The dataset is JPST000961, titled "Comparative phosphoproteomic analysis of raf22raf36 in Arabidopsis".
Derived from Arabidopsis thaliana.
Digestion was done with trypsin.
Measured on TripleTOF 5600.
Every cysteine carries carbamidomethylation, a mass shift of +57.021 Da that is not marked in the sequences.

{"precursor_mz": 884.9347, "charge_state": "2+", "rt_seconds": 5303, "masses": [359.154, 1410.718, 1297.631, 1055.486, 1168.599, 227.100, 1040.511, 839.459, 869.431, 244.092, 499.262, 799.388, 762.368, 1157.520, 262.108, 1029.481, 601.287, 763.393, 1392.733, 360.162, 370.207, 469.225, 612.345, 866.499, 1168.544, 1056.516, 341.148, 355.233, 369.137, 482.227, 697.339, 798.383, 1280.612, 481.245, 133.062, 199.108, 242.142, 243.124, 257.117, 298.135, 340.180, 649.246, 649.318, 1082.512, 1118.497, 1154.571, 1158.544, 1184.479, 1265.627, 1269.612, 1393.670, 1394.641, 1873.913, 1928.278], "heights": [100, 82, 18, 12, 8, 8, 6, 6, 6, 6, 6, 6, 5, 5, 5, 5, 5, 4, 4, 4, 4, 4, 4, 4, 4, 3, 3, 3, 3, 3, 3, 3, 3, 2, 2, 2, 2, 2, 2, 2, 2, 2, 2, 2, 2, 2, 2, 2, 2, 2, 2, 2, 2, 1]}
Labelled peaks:
m/z 133.062: y1 +N
m/z 262.108: y2 +E
m/z 359.154: y3 +P
m/z 601.287: y5 +EI
m/z 1029.481: y9
m/z 1157.520: y10 +Q
m/z 370.207: b3 +LQQ
m/z 612.345: b5 +EI
m/z 869.431: b7 +QE
m/z 1055.486: b9 +GE
m/z 1168.599: b10 +I
m/z 1297.631: b11 +E
m/z 1410.718: b12 +I
m/z 244.092: y2-H2O
m/z 341.148: y3-H2O
m/z 697.339: y6-NH3
m/z 481.245: b4-H2O
m/z 482.227: b4-NH3
m/z 1280.612: b11-NH3
m/z 1393.670: b12-NH3
Best candidate: LQQEIQEGEIEIPEN
Conf.: confident
Modified residues: none
Chemical formula: C75H121N19O30
Calculated mass: 1767.8527 Da
Bonds covered: 10 of 14
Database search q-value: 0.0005
Source protein: Large ribosomal subunit protein uL11y (RPL12B, Q9LFH5)
Protein's organism: Arabidopsis thaliana
Observed mass: 1767.855 Da
Cleavage: one end was not made by the enzyme
Stretches of unproven order: L1-Q3, E4-I5, G8-E9